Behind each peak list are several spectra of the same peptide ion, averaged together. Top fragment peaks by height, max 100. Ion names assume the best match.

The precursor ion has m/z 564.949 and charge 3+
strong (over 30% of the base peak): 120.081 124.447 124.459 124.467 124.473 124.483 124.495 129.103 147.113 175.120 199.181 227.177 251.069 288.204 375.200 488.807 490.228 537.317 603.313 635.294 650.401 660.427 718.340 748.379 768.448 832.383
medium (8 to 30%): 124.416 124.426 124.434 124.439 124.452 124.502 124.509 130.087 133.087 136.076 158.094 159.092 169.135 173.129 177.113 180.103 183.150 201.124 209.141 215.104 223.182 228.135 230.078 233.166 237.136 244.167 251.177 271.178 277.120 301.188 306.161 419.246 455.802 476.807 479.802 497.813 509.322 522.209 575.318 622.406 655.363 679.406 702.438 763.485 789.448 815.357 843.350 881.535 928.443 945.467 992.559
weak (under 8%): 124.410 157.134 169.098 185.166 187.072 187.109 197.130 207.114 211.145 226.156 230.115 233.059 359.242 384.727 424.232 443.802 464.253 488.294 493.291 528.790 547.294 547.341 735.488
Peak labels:
158.09 → y1-NH3
175.12 → y1
375.20 → y3
424.23 → b4-H3PO4
490.23 → y4
522.21 → b4
537.32 → b5-H3PO4
603.31 → y5
635.29 → b5
650.40 → b6-H3PO4
718.34 → y6
748.38 → b6
763.49 → b7-H3PO4
815.36 → y7-NH3
832.38 → y7
928.44 → y8-NH3
945.47 → y8
992.56 → b9-H3PO4
Assignment: S[Phospho]RPTIIINDLDAER
Confidence: probable
Next best: SRPT[Phospho]IIINDLDAER [unlikely]
Too few site-determining ions to place the modification firmly.
Modified residues: phosphorylation on S1 | Molecular formula: C68H118N21O27P | Monoisotopic mass: 1691.8244 Da | Cleavages seen: 9 of 13 | Taxon: Escherichia coli | Residues the ladder does not order: S1-T4, A12-E13

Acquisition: The sample was prepared from Escherichia coli. Fragmentation method: HCD.